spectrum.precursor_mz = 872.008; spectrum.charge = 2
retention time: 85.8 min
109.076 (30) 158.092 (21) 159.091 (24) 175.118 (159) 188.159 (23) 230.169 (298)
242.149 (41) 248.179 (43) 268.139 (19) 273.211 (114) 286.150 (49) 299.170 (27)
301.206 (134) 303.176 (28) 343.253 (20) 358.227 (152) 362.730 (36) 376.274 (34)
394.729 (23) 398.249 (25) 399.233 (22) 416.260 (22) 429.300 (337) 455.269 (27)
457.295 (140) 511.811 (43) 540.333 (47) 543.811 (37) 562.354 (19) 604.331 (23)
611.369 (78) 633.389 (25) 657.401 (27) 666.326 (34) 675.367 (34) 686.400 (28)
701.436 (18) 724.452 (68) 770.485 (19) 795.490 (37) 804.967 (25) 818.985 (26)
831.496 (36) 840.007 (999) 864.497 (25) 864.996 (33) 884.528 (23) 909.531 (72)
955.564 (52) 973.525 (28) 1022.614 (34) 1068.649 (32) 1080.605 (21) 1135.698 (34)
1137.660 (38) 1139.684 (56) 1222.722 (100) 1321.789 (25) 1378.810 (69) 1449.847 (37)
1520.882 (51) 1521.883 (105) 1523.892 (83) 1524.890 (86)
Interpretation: (+229.16)-AGVM(+15.99)ALANLLQIQR (prob. 0.99)
Modifications: a TMT 6/10/11-plex tag on the N-terminus and oxidation on M4
Calculated monoisotopic mass: 1742.0076 Da
Matched intensity: 76%
Bond coverage: 12 of 13
Protein: RNA transcription, translation and transport factor protein (RTRAF, Q9CQE8)
Ion assignments: y1-NH3+ (158.092), y1+ (175.118), intact tag (230.169), a1+ (273.211), y2-NH3+ (286.150), internal LAN (299.170), b1+ (301.206), y2+ (303.176), b2+ (358.227), y3-H2O+ (398.249), y3-NH3+ (399.233), y3+ (416.260), a3+ (429.300), b3+ (457.295), b4-CH4SO+ (540.333), b4+ (604.331), b5-CH4SO+ (611.369), y5+ (657.401), b5+ (675.367), b6-CH4SO+ (724.452), y6+ (770.485), b7-CH4SO+ (795.490), prec-CH4SO++ (840.007), y7+ (884.528), b8-CH4SO+ (909.531), y8+ (955.564), b8+ (973.525), b9-CH4SO+ (1022.614), y9+ (1068.649), b10-CH4SO+ (1135.698), y10+ (1139.684), y11-CH4SO+ (1222.722), y12-CH4SO+ (1321.789), y13-CH4SO+ (1378.810)

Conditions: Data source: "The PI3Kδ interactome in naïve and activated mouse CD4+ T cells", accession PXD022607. Organism(s): Mus musculus. The sample was digested using trypsin. Instrument: Q Exactive Plus (fragmentation by HCD).